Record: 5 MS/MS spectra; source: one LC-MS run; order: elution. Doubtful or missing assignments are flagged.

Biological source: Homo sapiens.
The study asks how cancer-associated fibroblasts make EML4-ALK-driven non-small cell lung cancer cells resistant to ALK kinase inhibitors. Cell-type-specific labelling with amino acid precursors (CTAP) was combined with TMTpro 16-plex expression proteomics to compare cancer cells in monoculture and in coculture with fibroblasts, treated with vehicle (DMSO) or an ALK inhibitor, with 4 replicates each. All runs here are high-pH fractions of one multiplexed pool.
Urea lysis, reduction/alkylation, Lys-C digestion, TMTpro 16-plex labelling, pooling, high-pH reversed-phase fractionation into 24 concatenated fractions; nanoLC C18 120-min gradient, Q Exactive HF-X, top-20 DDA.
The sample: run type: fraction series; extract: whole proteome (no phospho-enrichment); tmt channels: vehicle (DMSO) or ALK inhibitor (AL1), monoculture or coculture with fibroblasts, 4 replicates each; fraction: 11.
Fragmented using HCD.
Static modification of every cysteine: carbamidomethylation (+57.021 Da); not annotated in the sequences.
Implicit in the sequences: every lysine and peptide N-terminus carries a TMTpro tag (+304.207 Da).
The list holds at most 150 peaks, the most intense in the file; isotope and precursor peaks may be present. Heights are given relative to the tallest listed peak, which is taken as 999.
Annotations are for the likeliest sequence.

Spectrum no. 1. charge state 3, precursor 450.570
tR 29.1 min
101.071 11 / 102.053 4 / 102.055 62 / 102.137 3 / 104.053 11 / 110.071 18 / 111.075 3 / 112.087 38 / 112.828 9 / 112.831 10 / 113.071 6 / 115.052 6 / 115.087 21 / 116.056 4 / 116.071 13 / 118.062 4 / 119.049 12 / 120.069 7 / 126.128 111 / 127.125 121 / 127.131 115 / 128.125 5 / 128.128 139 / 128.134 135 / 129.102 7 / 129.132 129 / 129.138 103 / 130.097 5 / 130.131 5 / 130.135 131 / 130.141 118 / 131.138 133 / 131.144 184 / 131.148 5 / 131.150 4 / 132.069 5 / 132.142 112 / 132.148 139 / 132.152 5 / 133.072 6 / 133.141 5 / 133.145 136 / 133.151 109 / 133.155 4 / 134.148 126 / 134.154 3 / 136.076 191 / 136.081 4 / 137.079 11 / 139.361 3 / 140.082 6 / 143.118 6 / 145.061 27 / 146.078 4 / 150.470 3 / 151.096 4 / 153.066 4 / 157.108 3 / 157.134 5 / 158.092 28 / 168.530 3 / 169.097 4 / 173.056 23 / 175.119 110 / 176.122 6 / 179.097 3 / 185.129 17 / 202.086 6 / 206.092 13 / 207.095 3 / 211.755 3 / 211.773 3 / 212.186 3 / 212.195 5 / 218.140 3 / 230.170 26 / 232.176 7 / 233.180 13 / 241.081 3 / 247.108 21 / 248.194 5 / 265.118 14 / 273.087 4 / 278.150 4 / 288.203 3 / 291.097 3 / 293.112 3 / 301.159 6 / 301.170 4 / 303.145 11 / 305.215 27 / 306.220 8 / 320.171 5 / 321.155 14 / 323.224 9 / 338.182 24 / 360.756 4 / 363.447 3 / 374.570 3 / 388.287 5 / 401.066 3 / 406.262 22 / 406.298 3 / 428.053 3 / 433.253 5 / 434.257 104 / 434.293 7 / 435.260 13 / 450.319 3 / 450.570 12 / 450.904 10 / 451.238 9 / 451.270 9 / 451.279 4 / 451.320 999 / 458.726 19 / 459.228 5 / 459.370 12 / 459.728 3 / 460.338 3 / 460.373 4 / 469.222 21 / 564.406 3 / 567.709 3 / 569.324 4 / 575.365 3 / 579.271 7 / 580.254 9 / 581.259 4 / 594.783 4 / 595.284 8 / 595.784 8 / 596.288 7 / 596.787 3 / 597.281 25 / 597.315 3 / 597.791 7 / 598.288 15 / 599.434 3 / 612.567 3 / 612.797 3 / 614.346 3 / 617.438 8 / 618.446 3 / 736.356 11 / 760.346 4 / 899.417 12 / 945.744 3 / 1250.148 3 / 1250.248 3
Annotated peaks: 101.071 -> Imm-Q, 102.055 -> Imm-E, 104.053 -> Imm-M, 112.087 -> Imm-R-NH3, 126.128 -> reporter, 127.125 -> reporter, 127.131 -> reporter, 128.125 -> reporter, 128.128 -> reporter, 128.134 -> reporter, 129.132 -> reporter, 129.138 -> reporter, 130.131 -> reporter, 130.135 -> reporter, 130.141 -> reporter, 131.138 -> reporter, 131.144 -> reporter, 131.148 -> reporter, 131.150 -> reporter, 132.142 -> reporter, 132.148 -> reporter, 132.152 -> reporter, 133.141 -> reporter, 133.145 -> reporter, 133.151 -> reporter, 133.155 -> reporter, 134.148 -> reporter, 134.154 -> reporter, 136.076 -> Imm-Y, 137.079 -> Imm-Y isotope, 157.108 -> y1-H2O, 158.092 -> y1-NH3, 175.119 -> y1, 176.122 -> y1 isotope, 305.215 -> intact tag, 306.220 -> intact tag isotope, 320.171 -> y2-H2O, 321.155 -> y2-NH3, 338.182 -> y2, 406.262 -> a1, 434.257 -> b1, 435.260 -> b1 isotope, 450.570 -> parent 3+, 450.904 -> parent 3+ isotope, 451.238 -> parent 3+ 2nd isotope, 458.726 -> y6 2+, 459.228 -> y6 2+ isotope, 459.728 -> y6 2+ 2nd isotope, 469.222 -> y3, 569.324 -> a2, 579.271 -> y4-H2O, 580.254 -> y4-NH3, 581.259 -> y4-NH3 isotope, 597.281 -> y4, 597.315 -> b2, 598.288 -> y4 isotope, 736.356 -> y5-NH3, 899.417 -> y6-NH3
Top candidate: EYRQMYR, highly likely
Share of listed intensity explained: 65%

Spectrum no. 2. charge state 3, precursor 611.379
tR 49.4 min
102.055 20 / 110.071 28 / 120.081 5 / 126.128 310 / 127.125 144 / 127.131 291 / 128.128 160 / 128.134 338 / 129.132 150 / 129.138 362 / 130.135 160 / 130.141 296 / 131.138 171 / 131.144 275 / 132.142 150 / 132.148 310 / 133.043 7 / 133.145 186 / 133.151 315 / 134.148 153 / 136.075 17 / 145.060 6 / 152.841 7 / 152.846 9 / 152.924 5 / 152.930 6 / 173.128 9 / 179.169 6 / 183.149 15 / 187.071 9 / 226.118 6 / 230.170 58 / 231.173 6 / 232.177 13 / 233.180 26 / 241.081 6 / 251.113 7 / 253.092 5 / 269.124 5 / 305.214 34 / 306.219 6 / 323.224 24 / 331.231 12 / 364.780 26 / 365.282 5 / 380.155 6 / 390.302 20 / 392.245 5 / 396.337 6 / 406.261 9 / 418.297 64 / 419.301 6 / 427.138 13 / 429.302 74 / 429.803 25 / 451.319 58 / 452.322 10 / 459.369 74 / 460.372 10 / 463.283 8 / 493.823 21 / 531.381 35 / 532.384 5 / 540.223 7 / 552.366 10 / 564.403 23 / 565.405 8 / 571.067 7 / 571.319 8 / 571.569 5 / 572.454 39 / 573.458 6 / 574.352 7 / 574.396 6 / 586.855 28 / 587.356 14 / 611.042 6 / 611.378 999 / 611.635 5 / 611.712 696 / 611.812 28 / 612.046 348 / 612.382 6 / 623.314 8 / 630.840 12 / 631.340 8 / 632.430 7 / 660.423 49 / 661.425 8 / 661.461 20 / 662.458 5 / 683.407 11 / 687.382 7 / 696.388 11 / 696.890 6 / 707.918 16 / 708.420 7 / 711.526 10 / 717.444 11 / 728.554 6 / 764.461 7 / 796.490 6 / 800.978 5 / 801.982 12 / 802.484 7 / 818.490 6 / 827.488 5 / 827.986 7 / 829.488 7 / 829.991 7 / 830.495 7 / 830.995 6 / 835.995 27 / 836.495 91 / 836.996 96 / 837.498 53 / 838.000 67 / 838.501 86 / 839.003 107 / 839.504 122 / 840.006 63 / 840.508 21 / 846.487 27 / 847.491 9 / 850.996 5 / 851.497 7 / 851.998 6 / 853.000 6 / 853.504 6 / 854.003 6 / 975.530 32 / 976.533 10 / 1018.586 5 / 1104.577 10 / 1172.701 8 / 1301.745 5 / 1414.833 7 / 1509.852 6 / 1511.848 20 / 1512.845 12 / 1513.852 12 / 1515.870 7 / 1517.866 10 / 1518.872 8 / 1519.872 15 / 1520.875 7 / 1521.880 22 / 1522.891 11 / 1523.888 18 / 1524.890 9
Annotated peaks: -
Top candidate: no reliable match

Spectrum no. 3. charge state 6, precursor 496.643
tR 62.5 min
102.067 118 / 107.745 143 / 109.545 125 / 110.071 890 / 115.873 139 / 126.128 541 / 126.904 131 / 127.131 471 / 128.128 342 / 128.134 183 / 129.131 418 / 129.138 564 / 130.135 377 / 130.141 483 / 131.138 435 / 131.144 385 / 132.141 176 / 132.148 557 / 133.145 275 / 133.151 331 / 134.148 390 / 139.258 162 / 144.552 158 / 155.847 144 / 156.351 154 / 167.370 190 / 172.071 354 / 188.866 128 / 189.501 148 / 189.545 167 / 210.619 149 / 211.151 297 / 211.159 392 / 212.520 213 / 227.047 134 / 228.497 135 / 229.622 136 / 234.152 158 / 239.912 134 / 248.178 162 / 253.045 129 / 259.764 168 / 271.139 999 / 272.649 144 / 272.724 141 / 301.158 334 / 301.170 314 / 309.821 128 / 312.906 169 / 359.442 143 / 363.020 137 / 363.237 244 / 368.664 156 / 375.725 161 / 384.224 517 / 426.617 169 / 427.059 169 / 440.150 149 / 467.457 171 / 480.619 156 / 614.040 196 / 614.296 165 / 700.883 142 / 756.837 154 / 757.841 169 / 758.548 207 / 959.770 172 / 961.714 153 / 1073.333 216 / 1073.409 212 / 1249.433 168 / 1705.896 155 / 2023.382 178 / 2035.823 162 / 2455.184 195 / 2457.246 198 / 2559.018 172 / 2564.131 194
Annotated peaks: -
Top candidate: unidentified

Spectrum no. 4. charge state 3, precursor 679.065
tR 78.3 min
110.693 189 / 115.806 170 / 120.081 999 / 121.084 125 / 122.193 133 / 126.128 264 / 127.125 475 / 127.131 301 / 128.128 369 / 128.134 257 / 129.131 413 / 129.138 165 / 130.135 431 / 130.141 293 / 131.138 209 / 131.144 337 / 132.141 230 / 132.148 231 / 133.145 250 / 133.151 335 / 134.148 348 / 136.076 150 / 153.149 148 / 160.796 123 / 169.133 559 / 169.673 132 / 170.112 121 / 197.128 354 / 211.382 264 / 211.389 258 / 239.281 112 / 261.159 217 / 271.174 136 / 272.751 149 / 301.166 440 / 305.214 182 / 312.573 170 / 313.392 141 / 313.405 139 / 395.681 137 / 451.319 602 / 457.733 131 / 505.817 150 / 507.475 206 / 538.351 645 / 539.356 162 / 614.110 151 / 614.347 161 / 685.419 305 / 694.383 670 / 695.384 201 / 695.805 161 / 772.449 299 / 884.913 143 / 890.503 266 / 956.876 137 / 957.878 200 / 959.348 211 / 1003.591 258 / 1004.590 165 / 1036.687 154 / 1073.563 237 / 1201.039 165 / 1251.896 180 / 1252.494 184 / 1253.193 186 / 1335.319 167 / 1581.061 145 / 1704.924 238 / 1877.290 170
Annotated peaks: 120.081 -> Imm-F, 121.084 -> Imm-F isotope, 126.128 -> reporter, 127.125 -> reporter, 127.131 -> reporter, 128.128 -> reporter, 128.134 -> reporter, 129.131 -> reporter, 129.138 -> reporter, 130.135 -> reporter, 130.141 -> reporter, 131.138 -> reporter, 131.144 -> reporter, 132.141 -> reporter, 132.148 -> reporter, 133.145 -> reporter, 133.151 -> reporter, 134.148 -> reporter, 305.214 -> intact tag, 451.319 -> y1, 538.351 -> y2, 539.356 -> y2 isotope, 685.419 -> y3, 694.383 -> b3, 695.384 -> b3 isotope, 772.449 -> y4, 890.503 -> b5, 1003.591 -> b6, 1004.590 -> b6 isotope
Top candidate: NFQPVIIFSFSK, highly likely
Share of listed intensity explained: 56%

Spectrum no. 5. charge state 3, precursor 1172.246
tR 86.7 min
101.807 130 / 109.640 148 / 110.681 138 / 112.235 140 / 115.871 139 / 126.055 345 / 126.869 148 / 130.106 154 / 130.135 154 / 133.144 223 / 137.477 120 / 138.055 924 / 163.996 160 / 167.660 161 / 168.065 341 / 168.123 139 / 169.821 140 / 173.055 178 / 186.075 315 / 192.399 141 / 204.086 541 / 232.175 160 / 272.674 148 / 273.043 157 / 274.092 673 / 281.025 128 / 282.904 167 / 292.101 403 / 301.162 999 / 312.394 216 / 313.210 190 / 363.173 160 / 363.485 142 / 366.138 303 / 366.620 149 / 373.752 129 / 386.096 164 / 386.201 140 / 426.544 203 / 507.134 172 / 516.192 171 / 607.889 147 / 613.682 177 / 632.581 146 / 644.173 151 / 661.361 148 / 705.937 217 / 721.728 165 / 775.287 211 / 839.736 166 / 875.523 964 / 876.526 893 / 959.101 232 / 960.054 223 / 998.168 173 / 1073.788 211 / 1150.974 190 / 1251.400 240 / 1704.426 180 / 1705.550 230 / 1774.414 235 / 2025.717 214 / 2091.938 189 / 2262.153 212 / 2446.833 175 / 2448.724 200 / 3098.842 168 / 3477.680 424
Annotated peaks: -
Top candidate: unassigned